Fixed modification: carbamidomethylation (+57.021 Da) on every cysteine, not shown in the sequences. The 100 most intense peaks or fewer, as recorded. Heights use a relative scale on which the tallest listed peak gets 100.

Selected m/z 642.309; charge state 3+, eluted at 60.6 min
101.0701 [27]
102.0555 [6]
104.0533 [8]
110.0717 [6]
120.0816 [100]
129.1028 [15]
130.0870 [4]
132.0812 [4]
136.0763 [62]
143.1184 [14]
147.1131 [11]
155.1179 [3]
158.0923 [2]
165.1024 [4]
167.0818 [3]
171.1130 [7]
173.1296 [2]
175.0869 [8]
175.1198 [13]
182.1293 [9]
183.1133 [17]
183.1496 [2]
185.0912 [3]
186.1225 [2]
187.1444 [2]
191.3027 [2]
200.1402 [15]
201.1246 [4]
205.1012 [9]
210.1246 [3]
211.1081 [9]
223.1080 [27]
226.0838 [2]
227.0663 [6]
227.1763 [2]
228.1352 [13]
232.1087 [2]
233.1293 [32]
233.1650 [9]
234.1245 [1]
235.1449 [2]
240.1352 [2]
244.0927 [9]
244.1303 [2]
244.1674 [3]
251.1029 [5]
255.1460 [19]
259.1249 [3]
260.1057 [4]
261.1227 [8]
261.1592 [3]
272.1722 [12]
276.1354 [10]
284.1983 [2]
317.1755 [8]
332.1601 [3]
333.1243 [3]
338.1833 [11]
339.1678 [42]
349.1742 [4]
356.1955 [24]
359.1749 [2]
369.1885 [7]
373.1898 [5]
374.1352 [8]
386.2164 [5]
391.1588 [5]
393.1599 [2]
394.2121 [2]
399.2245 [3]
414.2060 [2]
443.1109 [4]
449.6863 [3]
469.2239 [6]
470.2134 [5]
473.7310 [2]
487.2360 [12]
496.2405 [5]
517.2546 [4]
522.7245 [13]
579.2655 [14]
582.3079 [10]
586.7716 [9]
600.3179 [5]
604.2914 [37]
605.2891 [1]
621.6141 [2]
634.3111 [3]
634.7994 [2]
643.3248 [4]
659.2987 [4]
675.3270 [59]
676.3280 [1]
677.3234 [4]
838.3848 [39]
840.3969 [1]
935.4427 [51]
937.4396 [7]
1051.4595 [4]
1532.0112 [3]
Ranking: {"QVQMIFQDPYASMNPR": "99%"}
Elemental formula: C84H129N23O25S2
Calculated monoisotopic mass: 1923.8971 Da
Precursor neutral mass: 1923.905 Da
Order not fixed by the main ion series: Q1-V2, F6-D8
Identified fragments:
101.0701 → a1
104.0533 → Imm-M
120.0816 → Imm-F
136.0763 → Imm-Y
158.0923 → y1-17
175.1198 → y1
200.1402 → a2
210.1246 → b2-18
211.1081 → b2-17
228.1352 → b2
233.1293 → internal PY-28
233.1650 → internal IF-28
244.0927 → internal QD
255.1460 → y2-17
260.1057 → internal QM
261.1227 → internal PY
261.1592 → internal IF
272.1722 → y2
276.1354 → internal FQ
332.1601 → internal PYA
333.1243 → internal SMN
338.1833 → b3-18
339.1678 → b3-17
356.1955 → b3
359.1749 → internal VQM
369.1885 → y3-17
373.1898 → internal QMI
386.2164 → y3
469.2239 → b4-18
470.2134 → b4-17
487.2360 → b4
517.2546 → y4
582.3079 → b5-18
600.3179 → b5
604.2914 → y5
605.2891 → y5+i
675.3270 → y6
676.3280 → y6+i
838.3848 → y7
840.3969 → y14-18^2
935.4427 → y8

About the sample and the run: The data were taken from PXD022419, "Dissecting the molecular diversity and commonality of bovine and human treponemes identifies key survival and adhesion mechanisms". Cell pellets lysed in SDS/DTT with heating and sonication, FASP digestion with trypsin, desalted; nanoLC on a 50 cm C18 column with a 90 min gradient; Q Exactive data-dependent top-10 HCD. Sample details: material: cell pellet. Proteolytic enzyme: trypsin. These spectra were measured on Q Exactive.